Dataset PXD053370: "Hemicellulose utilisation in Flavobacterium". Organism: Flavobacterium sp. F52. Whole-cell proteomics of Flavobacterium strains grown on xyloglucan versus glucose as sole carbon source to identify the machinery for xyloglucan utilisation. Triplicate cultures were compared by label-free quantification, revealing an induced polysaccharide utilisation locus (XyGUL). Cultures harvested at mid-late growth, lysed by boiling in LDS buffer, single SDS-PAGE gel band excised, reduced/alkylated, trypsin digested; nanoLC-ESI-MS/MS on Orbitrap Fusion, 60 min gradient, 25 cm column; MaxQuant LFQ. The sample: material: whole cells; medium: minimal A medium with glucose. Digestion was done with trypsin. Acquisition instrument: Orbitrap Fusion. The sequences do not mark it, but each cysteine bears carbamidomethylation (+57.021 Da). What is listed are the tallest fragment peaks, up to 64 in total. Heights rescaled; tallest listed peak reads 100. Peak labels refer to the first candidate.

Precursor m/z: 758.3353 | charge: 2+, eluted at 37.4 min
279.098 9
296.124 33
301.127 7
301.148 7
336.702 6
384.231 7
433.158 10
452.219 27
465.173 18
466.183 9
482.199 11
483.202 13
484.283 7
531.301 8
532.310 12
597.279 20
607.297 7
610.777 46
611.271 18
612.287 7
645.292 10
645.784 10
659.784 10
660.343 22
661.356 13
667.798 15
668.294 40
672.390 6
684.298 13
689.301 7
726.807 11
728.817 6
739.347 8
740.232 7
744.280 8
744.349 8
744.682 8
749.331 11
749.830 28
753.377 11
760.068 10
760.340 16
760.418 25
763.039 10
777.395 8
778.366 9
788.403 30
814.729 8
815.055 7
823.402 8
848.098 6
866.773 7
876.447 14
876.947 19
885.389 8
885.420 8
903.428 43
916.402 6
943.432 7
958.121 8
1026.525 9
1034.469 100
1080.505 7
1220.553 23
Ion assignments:
- 279.098: y2-NH3
- 296.124: y2
- 301.127: int(WN)
- 384.231: b3
- 452.219: b7(2+)
- 465.173: y3-NH3
- 482.199: y3
- 531.301: b4
- 610.777: b9(2+)
- 660.343: b5
- 667.798: b10(2+)
- 749.331: precursor-H2O(2+)
- 788.403: b6
- 885.420: b7-H2O
- 903.428: b7
- 1034.469: b8
- 1220.553: b9
Ranked matches: {"IRNFEQDMWNY": "very high"}
Matched intensity: 45%; Bond coverage: 8 of 10; From protein: Gliding motility protein GldO (BB050_00766, A0A1G5KDD9)